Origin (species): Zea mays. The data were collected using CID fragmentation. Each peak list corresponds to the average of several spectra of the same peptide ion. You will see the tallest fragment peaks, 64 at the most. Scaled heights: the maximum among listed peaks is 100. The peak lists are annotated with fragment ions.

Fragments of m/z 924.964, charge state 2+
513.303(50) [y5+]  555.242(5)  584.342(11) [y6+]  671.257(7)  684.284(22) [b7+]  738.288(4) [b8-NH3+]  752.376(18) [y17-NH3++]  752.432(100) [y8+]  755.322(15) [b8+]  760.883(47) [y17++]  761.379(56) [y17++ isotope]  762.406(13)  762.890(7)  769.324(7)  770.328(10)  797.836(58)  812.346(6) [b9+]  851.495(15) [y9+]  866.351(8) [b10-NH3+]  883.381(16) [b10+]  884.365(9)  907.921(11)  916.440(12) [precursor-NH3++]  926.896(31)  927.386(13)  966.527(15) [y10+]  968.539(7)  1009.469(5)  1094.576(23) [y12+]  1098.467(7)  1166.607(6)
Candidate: [Acetyl]-ATNPSNGAGADVPAAPAAVR
Posterior probability: 90%
Not ruled out: none in contention
PTMs: acetylation on the N-terminus
Molecular formula: C77H125N25O28
Explained intensity: 68%
Cleavages seen: 9 of 19
Stretches of unproven order: A1-N3, P4-G7, P13-A14, P16-R20